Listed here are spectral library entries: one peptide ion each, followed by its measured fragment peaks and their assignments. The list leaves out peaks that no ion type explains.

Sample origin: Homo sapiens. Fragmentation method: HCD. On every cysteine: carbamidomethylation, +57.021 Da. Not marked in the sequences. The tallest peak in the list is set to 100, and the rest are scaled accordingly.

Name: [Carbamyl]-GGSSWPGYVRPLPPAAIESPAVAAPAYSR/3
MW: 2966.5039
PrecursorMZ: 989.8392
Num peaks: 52
227.077 7 b3-H2O
245.087 16 b3
262.150 3 y2
266.149 3 int PPA
268.165 8 int PAV
314.108 46 b4-H2O
330.165 3 int IES
332.119 22 b4
337.186 8 int PPAA
339.202 5 int PAVA
355.197 4 int SPAV
410.239 4 int PAVAA
417.211 3 int PGYV
450.269 5 int PPAAI
490.204 6 a5
500.187 49 b5-H2O
501.770 26 y10^2+
518.198 7 b5
545.287 7 y11^2+
573.312 2 int PGYVR
579.312 9 int PPAAIE
593.302 47 y5
664.339 42 y6
699.351 3 b13^2+
717.368 5 y7-H2O
735.376 61 y7
818.910 3 b16^2+
825.435 3 y17-H2O^2+
834.441 56 y8
905.481 17 y9
1002.534 100 y10
1017.558 9 y20^2+
1067.088 7 y21^2+
1089.565 48 y11
1177.134 7 y23^2+
1200.603 3 y12-H2O
1216.661 6 y24-H2O^2+
1218.609 34 y12
1225.667 92 y24^2+
1272.643 5 a12
1300.640 44 b12
1318.708 4 y25^2+
1331.691 7 y13
1402.734 4 y14
1403.725 5 y14 iso1
1565.785 6 b15
1570.815 4 y16
1636.822 12 b16
1749.906 9 b17
1878.947 15 b18
1948.950 3 b19-NH3
1965.983 17 b19
Estimated probability: 99%

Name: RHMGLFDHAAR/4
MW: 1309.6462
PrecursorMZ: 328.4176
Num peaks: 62
110.071 100 H immonium
112.087 10 R-NH3 immonium
115.087 5 int AA-CO
120.081 68 F immonium
139.074 10 b2-NH3^2+
143.081 4 int AA
143.117 36 int GL-CO
147.587 39 b2^2+
157.108 7 y1-H2O
158.092 14 y1-NH3
171.112 9 int GL
175.118 52 y1
189.068 9 int MG
204.103 4 b3-H2O^2+
209.102 6 int HA
213.107 7 b3^2+
225.097 5 int DH-CO
227.629 41 y4^2+
229.129 9 y2-NH3
241.617 19 b4^2+
246.155 37 y2
253.091 6 int DH
263.102 9 int FD
266.172 23 a2
276.134 5 y5-H2O^2+
277.140 17 b2-NH3
285.140 12 y5^2+
294.166 99 b2
298.159 10 b5^2+
300.165 5 y3-NH3
302.151 4 int MGL
317.192 95 y3
323.915 7 precursor-H2O^4+
324.129 2 int DHA
324.167 7 precursor-H2O^4+ iso1
332.160 5 b8^3+
349.671 16 y6-H2O^2+
358.676 36 y6^2+
371.695 2 b6^2+
376.187 3 int LFD
397.212 4 a3
400.159 7 int FDH
406.213 2 y7-H2O^2+
415.217 13 y7^2+
425.205 8 b3
429.206 22 b7^2+
434.723 7 y8-H2O^2+
437.222 4 y4-NH3
443.728 28 y8^2+
454.250 69 y4
471.199 3 int FDHA
482.228 41 b4
509.251 3 y9^2+
551.265 8 y5-H2O
567.317 13 a5
569.277 44 y5
595.311 31 b5
698.334 10 y6-H2O
716.345 48 y6
742.377 5 b6
857.402 4 b7
886.447 7 y8
Estimated probability: 99%

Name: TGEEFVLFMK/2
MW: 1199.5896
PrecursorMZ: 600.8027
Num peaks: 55
120.080 30 F immonium
129.102 18 y1-H2O
130.086 17 y1-NH3
131.081 44 a2
141.066 14 b2-H2O
147.113 47 y1
159.076 100 b2
185.164 4 int VL-CO
187.071 31 int GE
213.159 8 int VL
219.149 11 int FV-CO
231.097 9 int EE-CO
233.164 8 int LF-CO
241.081 10 int EE-H2O
247.144 21 int FV
249.122 6 int EF-CO
251.121 10 int FM-CO
259.092 22 int EE
259.106 4 int EF-H2O
260.124 7 a3
260.142 9 y2-H2O
261.159 18 int LF
270.108 17 b3-H2O
277.118 21 int EF
278.153 64 y2
279.115 4 int FM
288.118 42 b3
298.102 3 int GEE-H2O
316.113 20 int GEE
358.176 8 int EFV-H2O
360.228 34 int FVL
376.186 26 int EFV
388.149 10 int EEF-H2O
389.166 3 a4
399.149 10 b4-H2O
406.160 13 int EEF
417.158 9 b4
425.221 77 y3
463.182 8 int GEEF
489.269 13 int EFVL
505.227 8 int EEFV
507.296 8 int FVLF
536.232 3 a5
538.305 72 y4
546.215 4 b5-H2O
564.230 7 b5
637.373 38 y5
645.282 3 b6-H2O
663.293 4 b6
784.441 46 y6
895.471 8 y7-H2O
905.432 3 b8-H2O
913.484 34 y7
1042.527 9 y8
1099.548 17 y9
Estimated probability: 99%